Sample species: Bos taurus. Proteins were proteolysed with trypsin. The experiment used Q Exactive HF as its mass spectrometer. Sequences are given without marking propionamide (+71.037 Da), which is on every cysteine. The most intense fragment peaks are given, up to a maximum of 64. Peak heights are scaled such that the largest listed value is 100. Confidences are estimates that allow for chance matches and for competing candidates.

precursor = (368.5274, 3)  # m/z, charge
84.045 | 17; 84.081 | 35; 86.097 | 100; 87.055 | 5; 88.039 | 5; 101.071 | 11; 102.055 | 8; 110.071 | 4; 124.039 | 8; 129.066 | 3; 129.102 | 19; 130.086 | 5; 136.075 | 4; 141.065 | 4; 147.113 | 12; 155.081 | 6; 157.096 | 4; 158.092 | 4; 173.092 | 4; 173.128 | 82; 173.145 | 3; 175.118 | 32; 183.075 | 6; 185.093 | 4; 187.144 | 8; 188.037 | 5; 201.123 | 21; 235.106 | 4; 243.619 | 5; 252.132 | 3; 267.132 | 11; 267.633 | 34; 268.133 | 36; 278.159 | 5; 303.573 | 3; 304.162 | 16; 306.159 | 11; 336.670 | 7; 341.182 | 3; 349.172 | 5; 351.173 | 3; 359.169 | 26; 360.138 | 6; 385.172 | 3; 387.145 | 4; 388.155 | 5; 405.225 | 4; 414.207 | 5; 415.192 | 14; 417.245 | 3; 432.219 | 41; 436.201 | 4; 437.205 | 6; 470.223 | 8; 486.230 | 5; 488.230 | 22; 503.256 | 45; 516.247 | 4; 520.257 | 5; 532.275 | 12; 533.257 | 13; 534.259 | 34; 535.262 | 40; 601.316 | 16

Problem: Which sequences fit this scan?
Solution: KTEEIAQER (firm, 99%)

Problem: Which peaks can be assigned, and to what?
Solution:
84.05	E-H2O immonium
84.08	K-NH3 immonium
86.10	L/I immonium
101.07	Q immonium
102.06	E immonium
158.09	y1-NH3
175.12	y1
243.62	y4-NH3(2+)
252.13	y4(2+)
304.16	y2
341.18	b3-H2O
360.14	int. TEE
414.21	y3-H2O
415.19	y3-NH3
432.22	y3
470.22	b4-H2O
486.23	y4-NH3
488.23	b4
503.26	y4
601.32	b5

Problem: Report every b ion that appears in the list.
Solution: b4 and b5.

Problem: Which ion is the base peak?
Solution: m/z 86.097 is due to L/I immonium, that is, the immonium ion of leucine or isoleucine.

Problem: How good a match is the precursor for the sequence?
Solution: The theoretical m/z is 368.5279, which gives an error of -1.3 ppm.